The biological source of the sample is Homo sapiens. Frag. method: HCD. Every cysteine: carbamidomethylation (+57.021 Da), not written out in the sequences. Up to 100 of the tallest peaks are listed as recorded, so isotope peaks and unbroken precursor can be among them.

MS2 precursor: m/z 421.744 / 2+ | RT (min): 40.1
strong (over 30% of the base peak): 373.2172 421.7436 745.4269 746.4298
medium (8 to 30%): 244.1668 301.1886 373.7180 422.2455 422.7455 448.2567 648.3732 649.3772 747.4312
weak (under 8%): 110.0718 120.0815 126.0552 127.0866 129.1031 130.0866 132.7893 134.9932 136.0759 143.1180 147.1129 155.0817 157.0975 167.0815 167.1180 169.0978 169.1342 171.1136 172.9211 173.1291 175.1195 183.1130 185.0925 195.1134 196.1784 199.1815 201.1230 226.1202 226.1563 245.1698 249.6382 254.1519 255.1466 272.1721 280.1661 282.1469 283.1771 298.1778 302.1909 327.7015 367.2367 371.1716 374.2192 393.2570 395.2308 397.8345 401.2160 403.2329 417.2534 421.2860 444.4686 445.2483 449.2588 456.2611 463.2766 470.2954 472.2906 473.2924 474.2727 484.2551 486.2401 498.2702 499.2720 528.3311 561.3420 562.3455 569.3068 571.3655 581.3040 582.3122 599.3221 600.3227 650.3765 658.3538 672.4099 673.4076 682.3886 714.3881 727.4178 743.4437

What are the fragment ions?
147.1129 = y1 +K, 244.1668 = y2 +P, 301.1886 = y3 +G, 448.2567 = y4 +F, 561.3420 = y5 +I, 648.3732 = y6 +S, 745.4269 = y7 +P, 373.2172 = y7^2, 195.1134 = b2 +PP, 282.1469 = b3 +S, 395.2308 = b4 +I, 599.3221 = b6 +FG, 129.1031 = y1-H2O, 130.0866 = y1-NH3, 226.1563 = y2-H2O, 283.1771 = y3-H2O, 727.4178 = y7-H2O, 167.1180 = a2, 254.1519 = a3, 367.2367 = a4, 421.7436 = precursor^2, 127.0866 = int GP-CO, 155.0817 = int GP, 157.0975 = int PS-CO, 167.0815 = int PS-H2O, 173.1291 = int SI-CO, 183.1130 = int SI-H2O, 185.0925 = int PS, 201.1230 = int SI, 280.1661 = int PSI-H2O, 298.1778 = int PSI, 445.2483 = int PSIF, 120.0815 = imm F, 245.1698 = y2 isotope, 302.1909 = y3 isotope, 373.7180 = y7^2 isotope, 374.2192 = y7^2 2nd isotope, 422.2455 = precursor^2 isotope, 422.7455 = precursor^2 2nd isotope, 449.2588 = y4 isotope, 562.3455 = y5 isotope, 600.3227 = b6 isotope, 649.3772 = y6 isotope, 650.3765 = y6 2nd isotope, 746.4298 = y7 isotope, 747.4312 = y7 2nd isotope

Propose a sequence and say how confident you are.
#1 PPSIFGPK (prob. 99%)

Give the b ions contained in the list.
b2, b3, b4 and b6.

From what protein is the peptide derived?
Protein cordon-bleu (COBL, O75128), residues 1085 to 1092.

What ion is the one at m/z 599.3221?
Ion: b6. m/z: 599.3221. Corresponds to the first 6 residues (PPSIFG), charge 1+.

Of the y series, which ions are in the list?
y1, y2, y3, y4, y5, y6 and y7.